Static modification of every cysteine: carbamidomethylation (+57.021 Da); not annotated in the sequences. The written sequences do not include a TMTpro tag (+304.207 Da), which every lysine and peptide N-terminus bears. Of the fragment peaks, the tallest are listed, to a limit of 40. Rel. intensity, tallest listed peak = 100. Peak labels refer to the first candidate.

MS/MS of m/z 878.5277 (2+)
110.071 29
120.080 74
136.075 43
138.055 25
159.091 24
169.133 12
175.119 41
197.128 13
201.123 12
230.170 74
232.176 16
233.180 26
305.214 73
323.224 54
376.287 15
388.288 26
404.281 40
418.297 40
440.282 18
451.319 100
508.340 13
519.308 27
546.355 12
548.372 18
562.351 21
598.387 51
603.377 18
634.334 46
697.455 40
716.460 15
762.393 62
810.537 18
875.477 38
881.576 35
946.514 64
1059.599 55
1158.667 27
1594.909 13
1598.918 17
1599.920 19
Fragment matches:
y1 +K 451.32
y2 +F 598.39
y3 +V 697.46
y4 +I 810.54
y5 +A 881.58
b1 +V 404.28
b2 +D 519.31
b3 +D 634.33
b4 +Q 762.39
b5 +I 875.48
b6 +A 946.51
b7 +I 1059.60
b8 +V 1158.67
a1 376.29
imm. F 120.08
cleaved tag 305.21
Likeliest peptide: VDDQIAIVFK
Confidence: 0.99
Modified residues: only the fixed ones
Theoretical neutral mass: 1755.0428 Da
Precursor mass error: -1.1 ppm
Share of listed intensity explained: 56%
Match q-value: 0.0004
Protein match: Serine/threonine-protein phosphatase 2A activator (PTPA, Q15257)
Position in protein: 209-218
Protein's organism: Homo sapiens
Neutral mass: 1755.041 Da
Order not shown by the fragments: none

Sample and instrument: Sample source (organism): Homo sapiens. Proteins were cut into peptides with trypsin. Acquired on Orbitrap Exploris 480 with HCD.